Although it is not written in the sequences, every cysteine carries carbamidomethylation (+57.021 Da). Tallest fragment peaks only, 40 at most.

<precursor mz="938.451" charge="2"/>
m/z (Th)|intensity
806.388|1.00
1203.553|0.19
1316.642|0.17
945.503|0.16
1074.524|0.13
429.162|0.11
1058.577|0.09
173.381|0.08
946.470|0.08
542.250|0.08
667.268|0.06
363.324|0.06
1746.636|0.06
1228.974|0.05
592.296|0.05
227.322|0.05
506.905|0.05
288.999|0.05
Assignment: DETTIIEGAGDDADIKGR
Match probability: 60%
Observed mass: 1874.887 Da
Ions assigned: b4-H2O = 429.16, b5-H2O = 542.25, y9 = 946.47, y11 = 1074.52, y12 = 1203.55, y13 = 1316.64

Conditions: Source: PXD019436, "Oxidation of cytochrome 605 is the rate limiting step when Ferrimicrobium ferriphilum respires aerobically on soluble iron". Material from Ferrimicrobium acidiphilum DSM 19497 was analysed. The sample: strain: DSM 19497; material: cells. Digestion of the proteins employed trypsin. Note that the data were acquired on Orbitrap Fusion with HCD fragmentation.